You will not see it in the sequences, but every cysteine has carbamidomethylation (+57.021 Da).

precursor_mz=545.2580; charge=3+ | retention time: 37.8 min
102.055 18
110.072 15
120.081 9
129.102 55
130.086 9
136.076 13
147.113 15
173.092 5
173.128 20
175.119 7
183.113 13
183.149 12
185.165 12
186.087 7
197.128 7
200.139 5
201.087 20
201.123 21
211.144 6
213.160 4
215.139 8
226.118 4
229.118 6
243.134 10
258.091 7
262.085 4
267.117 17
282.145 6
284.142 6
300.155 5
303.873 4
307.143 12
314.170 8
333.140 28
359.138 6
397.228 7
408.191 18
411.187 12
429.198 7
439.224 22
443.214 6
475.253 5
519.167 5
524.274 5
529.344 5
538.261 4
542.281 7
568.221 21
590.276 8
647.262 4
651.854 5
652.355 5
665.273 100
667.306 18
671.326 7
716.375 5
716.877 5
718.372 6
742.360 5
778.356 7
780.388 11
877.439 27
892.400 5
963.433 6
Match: EVAELEANLPCTCK 99%
Modified residues: only the fixed ones | Monoisotopic mass: 1632.7487 Da | Precursor mass error: +2.1 ppm | Intensity explained: 64% | Protein match: NEDD8-conjugating enzyme UBE2F (UBE2F, Q969M7) | Organism: Homo sapiens
Annotated peaks: y5 665.273 | y1-H2O 129.102 | y5(2+) 333.140 | a2 201.123 | y4 568.221 | internal AE 201.087 | a1 102.055 | y3 408.191 | y1 147.113 | b4-H2O 411.187 | internal LP-CO 183.149 | y2 307.143 | internal EL 243.134 | y1-NH3 130.086 | internal AEL 314.170 | internal EL-CO 215.139 | b5 542.281 | b6 671.326 | internal PC 258.091 | b4 429.198 | y6 778.356 | internal AN 186.087 | internal LP 211.144 | b3-H2O 282.145 | y8 963.433 | b2 229.118 | internal AELE 443.214 | internal PCT 359.138 | y7 892.400 | internal PCTC 519.167 | internal AE-CO 173.092 | b3 300.155 | b7 742.360 | b5-H2O 524.274 | y5-H2O 647.262 | internal CT 262.085

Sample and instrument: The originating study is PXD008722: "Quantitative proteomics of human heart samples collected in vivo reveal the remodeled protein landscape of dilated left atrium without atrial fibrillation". Organism of origin: Homo sapiens. Sample conditions: material: right atrium biopsy; clinical group: mitral valve regurgitation; fraction: 10. Proteins were subjected to digestion with trypsin. Instrument used: Q Exactive. Fragmentation used: HCD.